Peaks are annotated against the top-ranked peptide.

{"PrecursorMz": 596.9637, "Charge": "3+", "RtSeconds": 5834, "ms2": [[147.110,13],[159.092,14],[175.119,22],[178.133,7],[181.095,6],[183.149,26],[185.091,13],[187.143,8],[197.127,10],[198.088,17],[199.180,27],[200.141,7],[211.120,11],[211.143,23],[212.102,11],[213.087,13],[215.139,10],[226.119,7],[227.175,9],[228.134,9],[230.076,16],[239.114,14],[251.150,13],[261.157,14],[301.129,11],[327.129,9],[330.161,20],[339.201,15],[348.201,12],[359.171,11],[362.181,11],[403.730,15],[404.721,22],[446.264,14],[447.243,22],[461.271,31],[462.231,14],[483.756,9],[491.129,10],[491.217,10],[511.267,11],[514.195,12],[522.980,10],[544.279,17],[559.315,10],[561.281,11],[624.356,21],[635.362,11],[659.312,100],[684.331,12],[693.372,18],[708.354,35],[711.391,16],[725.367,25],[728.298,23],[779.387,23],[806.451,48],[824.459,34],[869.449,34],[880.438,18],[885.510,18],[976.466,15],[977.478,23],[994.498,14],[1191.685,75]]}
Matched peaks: {"y1": 147.110, "y4": 446.264, "y5": 561.281, "y6": 708.354, "y7": 779.387, "y8": 880.438, "y9": 994.498, "b2": 230.076, "b3": 327.129, "y3-NH3": 330.161, "y9-H2O": 976.466}
Possible sequences:
- DNPLQNLNTAFDVAEK	0.99
Elemental formula: C77H121N21O28
Calculated mass: 1787.8690 Da
Share of listed intensity explained: 16%
Bond coverage: 9 of 15
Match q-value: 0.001
Measured neutral mass: 1787.869 Da

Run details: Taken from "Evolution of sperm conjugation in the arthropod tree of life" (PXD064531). Recorded for this sample: organism: Lepyronia quadrangularis; material: spermatostyles (pooled from several males); extract: SDS-PAGE gel slice, in-gel tryptic digest; fraction: gel slice 2. The enzyme used for digestion was trypsin. Acquisition instrument: Orbitrap Fusion Lumos.